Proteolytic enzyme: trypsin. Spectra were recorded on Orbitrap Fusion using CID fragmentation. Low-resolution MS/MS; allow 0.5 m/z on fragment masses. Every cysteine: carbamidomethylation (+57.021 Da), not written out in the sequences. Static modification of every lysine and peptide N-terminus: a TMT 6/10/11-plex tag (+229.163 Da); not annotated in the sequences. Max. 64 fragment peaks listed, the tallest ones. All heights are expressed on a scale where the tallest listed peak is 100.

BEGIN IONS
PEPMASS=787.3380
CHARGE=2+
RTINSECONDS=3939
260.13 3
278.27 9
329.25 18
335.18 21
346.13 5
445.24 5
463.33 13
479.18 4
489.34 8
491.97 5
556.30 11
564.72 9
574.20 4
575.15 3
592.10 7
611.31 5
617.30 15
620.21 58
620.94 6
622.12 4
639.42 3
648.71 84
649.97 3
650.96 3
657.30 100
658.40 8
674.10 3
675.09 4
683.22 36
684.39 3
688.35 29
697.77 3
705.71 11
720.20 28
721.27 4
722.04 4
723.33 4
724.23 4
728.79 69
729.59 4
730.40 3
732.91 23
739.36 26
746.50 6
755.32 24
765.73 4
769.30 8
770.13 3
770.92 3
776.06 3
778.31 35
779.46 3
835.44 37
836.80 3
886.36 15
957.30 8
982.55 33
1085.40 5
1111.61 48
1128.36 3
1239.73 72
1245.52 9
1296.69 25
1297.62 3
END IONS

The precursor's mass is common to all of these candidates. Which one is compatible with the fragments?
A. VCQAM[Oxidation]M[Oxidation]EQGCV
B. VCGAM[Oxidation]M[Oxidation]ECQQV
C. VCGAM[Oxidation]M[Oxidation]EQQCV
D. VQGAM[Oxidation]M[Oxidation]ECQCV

Answer: A (VCQAM[Oxidation]M[Oxidation]EQGCV).

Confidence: near certain
Explained peaks: 278.27 [y2 +CV] | 335.18 [y3 +G] | 463.33 [y4 +Q] | 739.36 [y6 +M[Oxidation]E] | 886.36 [y7 +M[Oxidation]] | 1085.40 [y9 +QA] | 1245.52 [y10 +C] | 329.25 [b1 +V] | 489.34 [b2 +C] | 617.30 [b3 +Q] | 688.35 [b4 +A] | 835.44 [b5 +M[Oxidation]] | 982.55 [b6 +M[Oxidation]] | 1111.61 [b7 +E] | 1239.73 [b8 +Q] | 1296.69 [b9 +G] | 260.13 [y2-H2O] | 445.24 [y4-H2O] | 778.31 [p-H2O^2] | 1297.62 [b9 13C]